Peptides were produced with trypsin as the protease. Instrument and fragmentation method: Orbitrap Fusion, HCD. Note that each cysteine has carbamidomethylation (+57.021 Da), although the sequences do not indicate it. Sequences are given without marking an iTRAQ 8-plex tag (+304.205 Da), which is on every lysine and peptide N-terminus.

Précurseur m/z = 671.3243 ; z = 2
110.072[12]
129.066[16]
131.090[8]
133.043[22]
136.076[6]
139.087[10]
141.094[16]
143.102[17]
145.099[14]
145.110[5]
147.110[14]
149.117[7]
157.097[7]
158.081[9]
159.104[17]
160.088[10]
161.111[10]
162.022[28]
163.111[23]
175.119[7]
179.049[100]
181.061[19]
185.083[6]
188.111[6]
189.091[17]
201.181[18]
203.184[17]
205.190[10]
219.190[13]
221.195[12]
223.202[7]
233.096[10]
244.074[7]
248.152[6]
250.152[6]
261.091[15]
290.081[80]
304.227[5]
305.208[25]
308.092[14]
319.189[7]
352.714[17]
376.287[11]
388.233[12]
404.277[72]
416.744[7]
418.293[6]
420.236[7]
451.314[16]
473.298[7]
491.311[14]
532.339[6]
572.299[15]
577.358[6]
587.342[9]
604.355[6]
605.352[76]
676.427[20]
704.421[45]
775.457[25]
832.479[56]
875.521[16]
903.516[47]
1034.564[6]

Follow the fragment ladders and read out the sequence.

Precursor m/z 671.3243, charge 2+, neutral mass 1340.634 Da.

b ions: N-terminus first, starting mass one proton (1.007):
b1 404.277: +403.270 = V with the terminal +304.21
b2 491.311: +87.034 = S
b3 605.352: +114.041 = N
b4 704.421: +99.069 = V
b5 775.457: +71.036 = A
b6 832.479: +57.022 = G
b7 903.516: +71.037 = A
b8 1034.564: +131.048 = M
What remains between the final b ion and the whole peptide (MH+, less water)? 289.07 = a gap that could be C(+57.02) + E

Partial sequence: VSNVAGAM[gap 289.07].

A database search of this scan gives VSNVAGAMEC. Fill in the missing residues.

289.07: EC(+57.02), 289.073 by calculation
Peptide mass: 1340.637 Da (calculated).

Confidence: secure
Fragment assignments: y1+ +C at 179.05, y2+ +E at 308.09, b1+ +V at 404.28, b2+ +S at 491.31, b3+ +N at 605.35, b4+ +V at 704.42, b5+ +A at 775.46, b6+ +G at 832.48, b7+ +A at 903.52, b8+ +M at 1034.56, y2-H2O+ at 290.08, b2-H2O+ at 473.30, b3-H2O+ at 587.34, a1+ at 376.29, a3+ at 577.36, a4+ at 676.43, a7+ at 875.52, int. AG at 129.07, int. ME-CO at 233.10, int. ME at 261.09, immonium C(cam) at 133.04